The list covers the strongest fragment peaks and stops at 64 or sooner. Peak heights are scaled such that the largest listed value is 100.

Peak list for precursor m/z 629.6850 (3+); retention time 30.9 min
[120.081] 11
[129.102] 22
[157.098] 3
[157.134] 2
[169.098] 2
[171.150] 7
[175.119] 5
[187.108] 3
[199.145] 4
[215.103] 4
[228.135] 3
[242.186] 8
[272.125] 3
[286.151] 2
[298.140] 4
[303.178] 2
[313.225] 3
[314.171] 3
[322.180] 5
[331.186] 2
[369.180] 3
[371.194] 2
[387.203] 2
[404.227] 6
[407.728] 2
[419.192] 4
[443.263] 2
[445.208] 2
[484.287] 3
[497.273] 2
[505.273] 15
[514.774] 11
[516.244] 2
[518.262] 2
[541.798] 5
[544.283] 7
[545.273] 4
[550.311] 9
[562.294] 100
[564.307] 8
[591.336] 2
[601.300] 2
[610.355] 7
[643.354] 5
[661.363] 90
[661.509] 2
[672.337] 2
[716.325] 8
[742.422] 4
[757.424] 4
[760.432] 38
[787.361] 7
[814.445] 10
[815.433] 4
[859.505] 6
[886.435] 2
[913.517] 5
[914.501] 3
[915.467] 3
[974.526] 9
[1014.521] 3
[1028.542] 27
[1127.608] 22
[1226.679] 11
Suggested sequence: LKAPAEFGVDVVVGTTQR [secure]
Chemical formula: C84H139N23O26
Monoisotopic mass: 1886.0262 Da
Precursor mass error: +3.7 ppm
Intensity explained: 87%
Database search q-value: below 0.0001
Observed mass: 1886.033 Da
Order not fixed by the main ion series: L1-K2, P4-E6
Peak identities: [(120.081, "F immonium"), (129.102, "int(GV-CO)"), (157.098, "int(GV)"), (169.098, "int(AP)"), (171.150, "int(VV-CO)"), (175.119, "y1"), (187.108, "int(VD-CO)"), (199.145, "int(VV)"), (215.103, "int(VD)"), (242.186, "b2"), (272.125, "int(GVD)"), (286.151, "y2-NH3"), (298.140, "int(PAE)"), (303.178, "y2"), (313.225, "b3"), (314.171, "int(VDV)"), (322.180, "y6-H2O++"), (331.186, "y6++"), (369.180, "int(APAE)"), (371.194, "int(GVDV)"), (387.203, "y3-NH3"), (404.227, "y3"), (407.728, "b8++"), (419.192, "int(FGVD)"), (445.208, "int(PAEF)"), (505.273, "y4"), (514.774, "b10++"), (544.283, "y5-H2O"), (545.273, "y5-NH3"), (562.294, "y5"), (564.307, "b11++"), (601.300, "int(PAEFGV)"), (610.355, "b6"), (643.354, "y6-H2O"), (661.363, "y6"), (757.424, "b7"), (760.432, "y7"), (814.445, "b8"), (859.505, "y8"), (913.517, "b9"), (974.526, "y9"), (1028.542, "b10"), (1127.608, "b11"), (1226.679, "b12")]

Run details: The study's record names Cellulophaga lytica and Pseudosulfitobacter pseudonitzschiae. Conditions of this sample: material: cells from agar colonies; medium: RMAR agar (1.2% agar). Proteins were digested with trypsin. Instrument: Orbitrap Exploris 480 (fragmentation by HCD).